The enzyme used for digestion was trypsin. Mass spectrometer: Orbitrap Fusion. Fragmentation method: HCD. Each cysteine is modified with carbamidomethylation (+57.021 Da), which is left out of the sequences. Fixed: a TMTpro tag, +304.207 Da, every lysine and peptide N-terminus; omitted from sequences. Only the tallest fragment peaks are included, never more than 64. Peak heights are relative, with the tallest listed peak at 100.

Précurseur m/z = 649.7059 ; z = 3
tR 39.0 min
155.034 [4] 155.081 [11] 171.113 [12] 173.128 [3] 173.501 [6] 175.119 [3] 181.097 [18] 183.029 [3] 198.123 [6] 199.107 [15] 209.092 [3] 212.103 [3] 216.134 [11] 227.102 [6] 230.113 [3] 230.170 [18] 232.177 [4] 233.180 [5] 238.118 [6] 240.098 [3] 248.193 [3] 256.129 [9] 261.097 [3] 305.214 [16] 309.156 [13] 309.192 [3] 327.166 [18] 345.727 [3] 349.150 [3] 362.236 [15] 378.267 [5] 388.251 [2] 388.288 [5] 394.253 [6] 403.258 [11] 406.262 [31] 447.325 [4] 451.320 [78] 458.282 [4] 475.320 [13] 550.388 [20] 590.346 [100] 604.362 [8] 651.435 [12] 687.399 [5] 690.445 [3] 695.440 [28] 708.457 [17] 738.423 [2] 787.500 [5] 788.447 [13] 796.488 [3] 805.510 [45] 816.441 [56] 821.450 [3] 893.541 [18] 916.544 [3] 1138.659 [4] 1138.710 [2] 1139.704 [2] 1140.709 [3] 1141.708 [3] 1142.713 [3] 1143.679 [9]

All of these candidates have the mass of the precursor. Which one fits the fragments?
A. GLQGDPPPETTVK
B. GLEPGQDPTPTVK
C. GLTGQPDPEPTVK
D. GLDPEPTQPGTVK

Option D, GLDPEPTQPGTVK. Matches among the b and y ions: 5 for A, 6 for B, 5 for C and 11 for D.

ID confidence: secure, 99%
Annotated peaks: b3 (590.346); y1 (451.320); b5 (816.441); y5 (805.510); y2 (550.388); int PT-H2O (181.097); int PTQ (327.166); y4 (708.457); whole tag (305.214); b1 (362.236); int PT (199.107); int PTQ-H2O (309.156); a5 (788.447); b2 (475.320); y3 (651.435); int PT-CO (171.113); int PG (155.081); y5(2+) (403.258); int PGT (256.129); int PE (227.102); int PGT-H2O (238.118); y5-H2O(2+) (394.253); b4 (687.399); y5-H2O (787.500); y6-H2O(2+) (458.282); a2 (447.325); int PE-H2O (209.092); int TQ (230.113); y6-NH3 (916.544); int TQ-H2O (212.103); y4-H2O (690.445); y4-H2O(2+) (345.727)